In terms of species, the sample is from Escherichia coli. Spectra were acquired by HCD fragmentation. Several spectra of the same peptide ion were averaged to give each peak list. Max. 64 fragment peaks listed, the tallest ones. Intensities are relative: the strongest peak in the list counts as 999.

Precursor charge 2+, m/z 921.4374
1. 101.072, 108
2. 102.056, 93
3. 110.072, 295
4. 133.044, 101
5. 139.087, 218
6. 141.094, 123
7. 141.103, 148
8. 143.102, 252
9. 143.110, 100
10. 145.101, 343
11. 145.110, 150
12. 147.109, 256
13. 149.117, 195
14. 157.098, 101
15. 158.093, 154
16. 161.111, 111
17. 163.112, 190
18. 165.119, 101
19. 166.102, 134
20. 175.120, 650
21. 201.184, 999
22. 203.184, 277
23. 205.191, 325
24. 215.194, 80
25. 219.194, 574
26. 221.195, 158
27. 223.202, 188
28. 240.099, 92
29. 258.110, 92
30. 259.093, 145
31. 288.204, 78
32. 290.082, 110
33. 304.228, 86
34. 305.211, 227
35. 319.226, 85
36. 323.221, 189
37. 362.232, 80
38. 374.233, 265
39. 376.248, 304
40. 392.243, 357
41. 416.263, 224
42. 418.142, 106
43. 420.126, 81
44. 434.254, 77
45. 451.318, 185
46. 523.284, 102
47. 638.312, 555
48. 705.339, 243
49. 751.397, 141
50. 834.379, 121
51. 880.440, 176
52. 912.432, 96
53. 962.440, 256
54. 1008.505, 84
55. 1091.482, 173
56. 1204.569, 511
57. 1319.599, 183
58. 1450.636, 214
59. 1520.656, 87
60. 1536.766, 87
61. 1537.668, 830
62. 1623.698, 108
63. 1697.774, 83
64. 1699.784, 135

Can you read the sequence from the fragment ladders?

Precursor record: m/z 921.4374 | charge 2+ | neutral mass 1840.860 Da.

y series, C-terminal residue first, counted from water plus a proton (19.018):
y1 175.120: +156.102 = R
y2 288.204: +113.084 = L/I
y3 416.263: +128.059 = Q
y5 705.339: +289.076 = a gap (could be C + W, in either order)
y6 834.379: +129.040 = E
y7 962.440: +128.061 = Q
y8 1091.482: +129.042 = E
y9 1204.569: +113.087 = L/I
y10 1319.599: +115.030 = D
y11 1450.636: +131.037 = M
What remains between the final y ion and the whole peptide (MH+)? 391.23 = S with the terminal +304.21

We read the b series from the N-terminus, starting from a proton (1.007):
b1 392.243: +391.236 = S with the terminal +304.21
b2 523.284: +131.041 = M
b3 638.312: +115.028 = D
b4 751.397: +113.085 = L/I
b5 880.440: +129.043 = E
b6 1008.505: +128.065 = Q

Result: [iTRAQ8plex]-SMDLEQE[289.076 Da]QLR, incomplete where a mass is shown. Mass does not tell L from I, so L stands for either.

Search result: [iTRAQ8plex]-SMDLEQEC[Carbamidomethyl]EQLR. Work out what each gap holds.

289.076: C[Carbamidomethyl]E, 289.073 by calculation
Calculated mass 1840.860 Da; observed 1840.860 Da.

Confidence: 0.99
Fragment matches: 1537.668 -> b10-NH3 | 175.120 -> y1 | 638.312 -> b3 | 1204.569 -> y9 | 392.243 -> b1 | 962.440 -> y7 | 705.339 -> y5 | 305.211 -> intact tag | 416.263 -> y3 | 1450.636 -> y11 | 1319.599 -> y10 | 880.440 -> b5 | 1091.482 -> y8 | 158.093 -> y1-NH3 | 751.397 -> b4 | 834.379 -> y6 | 101.072 -> imm. Q | 418.142 -> QEC[Carbamidomethyl] internal | 523.284 -> b2 | 133.044 -> imm. C(cam) | 912.432 -> prec-H2O++ | 102.056 -> imm. E | 1008.505 -> b6 | 288.204 -> y2